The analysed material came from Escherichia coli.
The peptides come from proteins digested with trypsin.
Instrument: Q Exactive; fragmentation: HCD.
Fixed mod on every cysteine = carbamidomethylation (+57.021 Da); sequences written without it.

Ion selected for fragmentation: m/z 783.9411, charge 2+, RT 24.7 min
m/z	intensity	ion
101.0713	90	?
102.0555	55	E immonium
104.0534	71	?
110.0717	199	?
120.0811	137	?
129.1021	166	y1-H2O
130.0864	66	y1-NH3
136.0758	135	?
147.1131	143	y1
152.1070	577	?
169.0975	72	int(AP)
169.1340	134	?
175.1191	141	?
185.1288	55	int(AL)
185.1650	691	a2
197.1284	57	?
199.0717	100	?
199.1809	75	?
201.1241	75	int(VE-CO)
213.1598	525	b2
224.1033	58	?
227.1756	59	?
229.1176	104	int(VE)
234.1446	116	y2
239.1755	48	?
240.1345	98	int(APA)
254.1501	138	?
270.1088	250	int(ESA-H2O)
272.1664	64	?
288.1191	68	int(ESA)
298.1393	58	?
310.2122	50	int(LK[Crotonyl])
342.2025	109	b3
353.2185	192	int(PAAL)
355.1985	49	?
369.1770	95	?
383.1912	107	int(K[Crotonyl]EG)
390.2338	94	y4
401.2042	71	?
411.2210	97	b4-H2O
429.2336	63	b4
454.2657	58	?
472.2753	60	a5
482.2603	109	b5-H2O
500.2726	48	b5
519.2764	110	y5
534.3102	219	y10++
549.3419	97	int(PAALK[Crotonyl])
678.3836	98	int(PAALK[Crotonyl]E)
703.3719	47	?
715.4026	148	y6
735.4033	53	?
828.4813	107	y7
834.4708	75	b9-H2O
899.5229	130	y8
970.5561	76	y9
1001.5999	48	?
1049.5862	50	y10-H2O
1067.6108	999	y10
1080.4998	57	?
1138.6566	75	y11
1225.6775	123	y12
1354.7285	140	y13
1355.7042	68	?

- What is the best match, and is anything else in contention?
  LVESAPAALK[Crotonyl]EGVSK
Confidence in the match: probable, 90%

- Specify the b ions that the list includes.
  b2, b3, b4 and b5.